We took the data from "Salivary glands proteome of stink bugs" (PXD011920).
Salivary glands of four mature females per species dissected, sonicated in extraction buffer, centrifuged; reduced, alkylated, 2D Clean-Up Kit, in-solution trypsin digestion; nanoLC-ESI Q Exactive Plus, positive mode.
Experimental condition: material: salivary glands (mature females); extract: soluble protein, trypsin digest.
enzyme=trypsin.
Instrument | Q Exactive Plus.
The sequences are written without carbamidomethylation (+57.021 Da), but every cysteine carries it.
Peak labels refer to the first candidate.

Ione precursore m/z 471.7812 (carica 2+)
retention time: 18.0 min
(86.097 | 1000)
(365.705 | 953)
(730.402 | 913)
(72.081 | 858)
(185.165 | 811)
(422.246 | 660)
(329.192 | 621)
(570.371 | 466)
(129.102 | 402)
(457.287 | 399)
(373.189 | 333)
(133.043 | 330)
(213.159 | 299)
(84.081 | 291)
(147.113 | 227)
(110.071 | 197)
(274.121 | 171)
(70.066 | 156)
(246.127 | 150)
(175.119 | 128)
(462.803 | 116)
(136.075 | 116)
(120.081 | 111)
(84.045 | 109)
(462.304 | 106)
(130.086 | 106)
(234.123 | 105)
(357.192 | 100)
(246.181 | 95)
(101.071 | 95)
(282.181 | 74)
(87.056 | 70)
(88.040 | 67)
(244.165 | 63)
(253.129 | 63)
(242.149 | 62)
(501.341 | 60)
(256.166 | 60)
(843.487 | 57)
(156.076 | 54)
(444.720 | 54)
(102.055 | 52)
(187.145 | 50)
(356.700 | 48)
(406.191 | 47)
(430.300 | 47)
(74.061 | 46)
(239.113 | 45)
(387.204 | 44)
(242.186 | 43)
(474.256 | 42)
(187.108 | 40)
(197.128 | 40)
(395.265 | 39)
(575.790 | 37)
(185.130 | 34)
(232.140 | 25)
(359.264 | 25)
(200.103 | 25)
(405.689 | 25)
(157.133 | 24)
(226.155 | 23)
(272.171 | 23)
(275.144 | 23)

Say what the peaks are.
70.066 [Imm-P] | 72.081 [Imm-V] | 84.081 [Imm-K-NH3] | 86.097 [Imm-L/I] | 133.043 [Imm-C(cam)] | 175.119 [y1] | 185.165 [a2] | 213.159 [b2] | 226.155 [int(KP)] | 232.140 [y2] | 242.186 [int(LK)] | 246.127 [int(LC-CO)] | 274.121 [int(LC)] | 329.192 [y3] | 357.192 [y6-NH3++] | 365.705 [y6++] | 373.189 [b3] | 387.204 [int(LCL)] | 422.246 [y7++] | 457.287 [y4] | 570.371 [y5] | 730.402 [y6] | 843.487 [y7]

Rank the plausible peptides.
VLCLKPGR, very high, 99%

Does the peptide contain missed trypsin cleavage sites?
The peptide contains none.

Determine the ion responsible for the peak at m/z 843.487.
m/z 843.487 is labelled y7, which refers to the last 7 residues (LCLKPGR), charge 1+.

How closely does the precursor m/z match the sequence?
m/z (calc) = 471.7813; error = -0.2 ppm.